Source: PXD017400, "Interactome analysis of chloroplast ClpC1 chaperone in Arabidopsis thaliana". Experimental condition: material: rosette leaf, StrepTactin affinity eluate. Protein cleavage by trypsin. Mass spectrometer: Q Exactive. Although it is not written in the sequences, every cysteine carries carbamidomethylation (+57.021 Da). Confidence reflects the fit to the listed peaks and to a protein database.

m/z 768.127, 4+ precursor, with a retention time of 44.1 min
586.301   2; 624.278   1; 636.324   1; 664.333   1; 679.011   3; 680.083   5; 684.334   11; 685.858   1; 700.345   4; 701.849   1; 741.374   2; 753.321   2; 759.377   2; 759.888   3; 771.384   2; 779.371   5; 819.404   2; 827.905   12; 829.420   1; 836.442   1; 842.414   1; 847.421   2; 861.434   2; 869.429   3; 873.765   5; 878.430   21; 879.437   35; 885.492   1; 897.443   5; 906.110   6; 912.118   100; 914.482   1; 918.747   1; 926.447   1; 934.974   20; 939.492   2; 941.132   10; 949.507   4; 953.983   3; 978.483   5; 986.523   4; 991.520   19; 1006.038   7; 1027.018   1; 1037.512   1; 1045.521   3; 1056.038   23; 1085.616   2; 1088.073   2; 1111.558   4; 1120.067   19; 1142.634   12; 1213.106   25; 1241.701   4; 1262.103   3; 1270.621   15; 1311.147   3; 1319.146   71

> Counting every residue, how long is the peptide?
Its length is 25 residues.

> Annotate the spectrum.
y4 586.30
y5 +N 700.35
y12^2 759.38
y13^2 +H 827.91
y14^2 +T 878.43
y15^2 +L 934.97
y16^2 +I 991.52
y17^2 +E 1056.04
y18^2 +Q 1120.07
y19^2 +W 1213.11
y20^2 +D 1270.62
y20^3 847.42
y21^2 +P 1319.15
y22^3 +P 912.12
y23^3 +S 941.13
y13-NH3^2 819.40
y14-H2O^2 869.43
y18-NH3^2 1111.56
y20-NH3^2 1262.10
PPDWQ internal 624.28
PPDWQE internal 753.32

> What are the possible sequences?
FTSPPDWQEILTHFRGSELQNYFTR - confident, 99%

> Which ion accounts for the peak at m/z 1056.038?
m/z 1056.038: y17^2, the last 17 residues (EILTHFRGSELQNYFTR), charge 2+.